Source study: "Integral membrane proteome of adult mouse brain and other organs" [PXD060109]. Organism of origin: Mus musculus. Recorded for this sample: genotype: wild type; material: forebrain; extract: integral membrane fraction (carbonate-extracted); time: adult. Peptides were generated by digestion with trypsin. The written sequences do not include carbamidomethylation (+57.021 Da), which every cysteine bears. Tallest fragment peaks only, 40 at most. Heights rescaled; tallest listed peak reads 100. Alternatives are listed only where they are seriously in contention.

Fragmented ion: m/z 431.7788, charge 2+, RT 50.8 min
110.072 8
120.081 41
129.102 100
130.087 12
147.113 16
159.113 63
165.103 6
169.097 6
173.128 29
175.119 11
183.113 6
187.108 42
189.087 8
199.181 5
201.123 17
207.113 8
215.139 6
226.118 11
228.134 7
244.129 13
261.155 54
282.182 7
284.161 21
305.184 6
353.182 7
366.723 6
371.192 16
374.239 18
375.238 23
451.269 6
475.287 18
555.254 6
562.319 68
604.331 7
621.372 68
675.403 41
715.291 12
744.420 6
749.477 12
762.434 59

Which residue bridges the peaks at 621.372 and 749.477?
Taking the difference yields 128.105, in agreement with lysine (K), residue mass 128.095.

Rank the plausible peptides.
IKGILYR
Certainty: 0.95

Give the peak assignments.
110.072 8 ?
120.081 41 ?
129.102 100 ?
130.087 12 ?
147.113 16 ?
159.113 63 ?
165.103 6 ?
169.097 6 ?
173.128 29 ?
175.119 11 y1
183.113 6 ?
187.108 42 ?
189.087 8 ?
199.181 5 ?
201.123 17 ?
207.113 8 ?
215.139 6 ?
226.118 11 ?
228.134 7 ?
244.129 13 ?
261.155 54 ?
282.182 7 b3-NH3
284.161 21 ?
305.184 6 ?
353.182 7 ?
366.723 6 y6-NH3 2+
371.192 16 ?
374.239 18 ?
375.238 23 y6 2+
451.269 6 y3
475.287 18 ?
555.254 6 ?
562.319 68 ?
604.331 7 ?
621.372 68 y5
675.403 41 ?
715.291 12 ?
744.420 6 ?
749.477 12 y6
762.434 59 ?
Another precursor seems to contribute: VSISTLNK, charge 2, m/z 431.26; its peaks: y1 147.11, b2 187.11, y2 261.16, y3 374.24, y4 475.29, y5 562.32, y6 675.40, y7 762.43